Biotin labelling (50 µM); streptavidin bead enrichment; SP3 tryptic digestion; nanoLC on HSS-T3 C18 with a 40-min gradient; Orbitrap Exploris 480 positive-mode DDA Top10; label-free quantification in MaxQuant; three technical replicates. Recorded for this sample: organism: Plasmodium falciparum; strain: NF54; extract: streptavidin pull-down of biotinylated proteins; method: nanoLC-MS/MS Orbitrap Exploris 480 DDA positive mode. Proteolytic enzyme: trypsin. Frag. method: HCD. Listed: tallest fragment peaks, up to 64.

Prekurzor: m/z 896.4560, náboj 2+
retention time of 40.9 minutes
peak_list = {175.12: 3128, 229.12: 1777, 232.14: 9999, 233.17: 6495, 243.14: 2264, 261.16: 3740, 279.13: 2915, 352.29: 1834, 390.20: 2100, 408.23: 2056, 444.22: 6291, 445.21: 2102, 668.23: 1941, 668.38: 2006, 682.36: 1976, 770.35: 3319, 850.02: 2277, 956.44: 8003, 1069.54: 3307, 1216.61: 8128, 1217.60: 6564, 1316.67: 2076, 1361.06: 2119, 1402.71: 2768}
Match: FIESVFLSVYYPN[Deamidated]GR, 99%
Mods: deamidation on N13; Theoretical neutral mass: 1790.8879 Da; Precursor mass error: +5.3 ppm; Backbone bonds with an ion: 9 of 14; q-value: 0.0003; Order taken from the database: F1-I2, S4-V5, S8-V9, P12-N13
Fragment annotation: y1 at 175.12, y2 at 232.14, a2 at 233.17, internal IE at 243.14, b2 at 261.16, b3 at 390.20, y4 at 444.22, y6 at 770.35, y8 at 956.44, y9 at 1069.54, y10 at 1216.61, y12 at 1402.71